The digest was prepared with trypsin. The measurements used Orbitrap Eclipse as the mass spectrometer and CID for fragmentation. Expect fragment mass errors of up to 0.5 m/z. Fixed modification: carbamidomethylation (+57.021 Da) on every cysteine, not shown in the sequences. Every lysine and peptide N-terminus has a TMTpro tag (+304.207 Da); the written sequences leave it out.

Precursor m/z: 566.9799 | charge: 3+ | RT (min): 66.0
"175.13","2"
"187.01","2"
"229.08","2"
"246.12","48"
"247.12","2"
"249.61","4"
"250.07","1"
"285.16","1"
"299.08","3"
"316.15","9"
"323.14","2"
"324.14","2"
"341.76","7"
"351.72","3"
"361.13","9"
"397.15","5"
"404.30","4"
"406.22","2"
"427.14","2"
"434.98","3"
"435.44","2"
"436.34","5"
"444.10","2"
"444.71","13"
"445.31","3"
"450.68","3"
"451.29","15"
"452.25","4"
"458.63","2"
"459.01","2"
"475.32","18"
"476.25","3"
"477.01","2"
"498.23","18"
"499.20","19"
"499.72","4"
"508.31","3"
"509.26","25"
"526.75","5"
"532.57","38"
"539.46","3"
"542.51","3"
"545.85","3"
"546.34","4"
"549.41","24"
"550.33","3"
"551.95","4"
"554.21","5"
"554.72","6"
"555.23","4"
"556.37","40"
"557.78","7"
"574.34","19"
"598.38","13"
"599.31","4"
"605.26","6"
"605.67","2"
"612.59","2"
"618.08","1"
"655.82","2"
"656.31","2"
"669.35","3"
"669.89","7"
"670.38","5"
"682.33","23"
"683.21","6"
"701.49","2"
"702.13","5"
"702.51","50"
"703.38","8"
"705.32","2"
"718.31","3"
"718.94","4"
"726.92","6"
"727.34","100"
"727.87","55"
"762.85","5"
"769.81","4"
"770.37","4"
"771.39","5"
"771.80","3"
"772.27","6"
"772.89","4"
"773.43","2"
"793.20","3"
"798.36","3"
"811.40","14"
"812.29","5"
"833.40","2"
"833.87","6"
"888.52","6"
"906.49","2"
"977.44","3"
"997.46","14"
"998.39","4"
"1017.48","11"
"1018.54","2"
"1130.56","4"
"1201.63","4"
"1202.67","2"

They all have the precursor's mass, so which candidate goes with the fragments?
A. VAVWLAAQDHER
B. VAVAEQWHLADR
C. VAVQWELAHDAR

C, peptide VAVQWELAHDAR.

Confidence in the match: near certain, 99%
Assigned peaks: 175.13 is y1, 246.12 is y2, 341.76 is y6^2, 361.13 is y3, 404.30 is b1, 406.22 is y7^2, 444.71 is b5^2, 475.32 is b2, 476.25 is b2 13C, 498.23 is y4, 499.20 is y8^2, 509.26 is b6^2, 546.34 is a3, 556.37 is b3-H2O, 574.34 is b3, 669.89 is b9^2, 682.33 is y6, 683.21 is y6 13C, 702.51 is b4, 703.38 is b4 13C, 727.34 is b10^2, 762.85 is b11^2, 811.40 is y7, 812.29 is y7 13C, 888.52 is b5, 997.46 is y8, 998.39 is y8 13C, 1017.48 is b6, 1018.54 is b6 13C, 1130.56 is b7, 1201.63 is b8, 1202.67 is b8 13C